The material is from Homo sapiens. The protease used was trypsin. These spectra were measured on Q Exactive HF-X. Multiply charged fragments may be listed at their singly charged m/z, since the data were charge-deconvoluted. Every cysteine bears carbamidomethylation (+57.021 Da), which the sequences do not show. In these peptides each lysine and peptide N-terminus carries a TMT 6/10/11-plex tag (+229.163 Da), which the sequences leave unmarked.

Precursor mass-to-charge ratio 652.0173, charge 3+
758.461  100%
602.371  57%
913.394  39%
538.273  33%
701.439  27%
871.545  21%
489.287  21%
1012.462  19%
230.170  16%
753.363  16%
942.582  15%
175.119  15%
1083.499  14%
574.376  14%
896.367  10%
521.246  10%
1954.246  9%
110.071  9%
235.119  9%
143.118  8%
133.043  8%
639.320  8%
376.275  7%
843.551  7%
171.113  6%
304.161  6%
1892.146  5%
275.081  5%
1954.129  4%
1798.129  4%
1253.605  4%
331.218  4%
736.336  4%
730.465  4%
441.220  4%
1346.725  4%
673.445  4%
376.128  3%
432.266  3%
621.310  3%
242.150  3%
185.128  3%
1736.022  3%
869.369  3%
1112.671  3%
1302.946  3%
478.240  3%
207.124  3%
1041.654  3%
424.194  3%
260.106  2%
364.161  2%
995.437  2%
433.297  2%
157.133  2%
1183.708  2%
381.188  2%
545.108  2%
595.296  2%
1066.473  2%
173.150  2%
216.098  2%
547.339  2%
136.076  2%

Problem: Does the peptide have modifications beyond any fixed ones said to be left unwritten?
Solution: No, nothing to report.

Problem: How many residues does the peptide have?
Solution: Its length is 16 residues.

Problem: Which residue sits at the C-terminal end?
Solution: Arginine [R].

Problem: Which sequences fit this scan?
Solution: TTGLVGLAVCNTPHER
Estimated probability: 99%
Other contenders: n/a

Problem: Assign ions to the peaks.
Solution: 758.461 -> b6, 602.371 -> b4, 913.394 -> y7, 538.273 -> y4, 701.439 -> b5, 871.545 -> b7, 489.287 -> b3, 1012.462 -> y8, 230.170 -> tag ion, 753.363 -> y6, 942.582 -> b8, 175.119 -> y1, 1083.499 -> y9, 574.376 -> a4, 896.367 -> y7-NH3, 521.246 -> y4-NH3, 110.071 -> immonium H, 235.119 -> internal PH, 143.118 -> internal GL-CO, 133.043 -> immonium C(cam), 639.320 -> y5, 843.551 -> a7, 171.113 -> internal GL, 304.161 -> y2, 275.081 -> internal CN, 1253.605 -> y11, 331.218 -> b1, 736.336 -> y6-NH3, 730.465 -> a6, 441.220 -> y3, 673.445 -> a5, 376.128 -> internal CNT, 432.266 -> b2, 621.310 -> y5-H2O, 242.150 -> internal GLA, 185.128 -> internal LA, 207.124 -> internal PH-CO, 1041.654 -> b9, 424.194 -> y3-NH3, 260.106 -> internal VC, 364.161 -> internal PHE, 995.437 -> y8-NH3, 157.133 -> internal LA-CO, 1066.473 -> y9-NH3, 216.098 -> internal NT

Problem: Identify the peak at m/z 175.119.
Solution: The ion at m/z 175.119 is y1, corresponding to the last residue (R), charge 1+.

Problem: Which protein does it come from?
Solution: NADH dehydrogenase [ubiquinone] 1 alpha subcomplex subunit 5 (NDUFA5, Q16718), residues 8 to 23.

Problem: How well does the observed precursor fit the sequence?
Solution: The deviation from the calculated m/z of 652.0174 is -0.2 ppm.